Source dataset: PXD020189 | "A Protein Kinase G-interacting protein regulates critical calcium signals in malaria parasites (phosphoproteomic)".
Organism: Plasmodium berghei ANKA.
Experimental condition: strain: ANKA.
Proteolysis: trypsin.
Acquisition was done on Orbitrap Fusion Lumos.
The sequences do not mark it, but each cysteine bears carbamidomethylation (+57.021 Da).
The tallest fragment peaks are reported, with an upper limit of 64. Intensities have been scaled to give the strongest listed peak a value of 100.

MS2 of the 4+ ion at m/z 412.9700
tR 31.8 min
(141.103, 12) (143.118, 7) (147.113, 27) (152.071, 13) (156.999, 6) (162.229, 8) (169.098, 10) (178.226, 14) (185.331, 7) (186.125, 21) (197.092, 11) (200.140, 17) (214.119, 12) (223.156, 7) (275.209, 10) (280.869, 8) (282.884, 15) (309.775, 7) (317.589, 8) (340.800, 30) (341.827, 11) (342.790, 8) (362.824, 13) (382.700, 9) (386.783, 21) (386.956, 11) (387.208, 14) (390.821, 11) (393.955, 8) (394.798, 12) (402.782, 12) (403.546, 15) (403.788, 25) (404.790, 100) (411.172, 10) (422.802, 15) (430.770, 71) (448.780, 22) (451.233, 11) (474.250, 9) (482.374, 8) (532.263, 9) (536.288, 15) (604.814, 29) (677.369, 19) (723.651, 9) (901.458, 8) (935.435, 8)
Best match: NVNIHGLSHECIKK (99%)
PTMs: only the fixed ones | Molecular formula: C70H117N23O21S | Calculated monoisotopic mass: 1647.8515 Da | Precursor error: -0.4 ppm | Cleavages seen: 7 of 13 | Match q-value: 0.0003 | Protein's organism: Plasmodium berghei | Observed mass: 1647.851 Da
Peak identities: 147.113 -> y(1) +K; 275.209 -> y(2) +K; 677.369 -> y(5) +ECI; 901.458 -> y(7) +SH; 451.233 -> y(7)++; 536.288 -> y(9)++ +GL; 604.814 -> y(10)++ +H; 403.546 -> y(10)+++; 214.119 -> b(2) +NV; 197.092 -> b(2)-NH3; 186.125 -> a(2)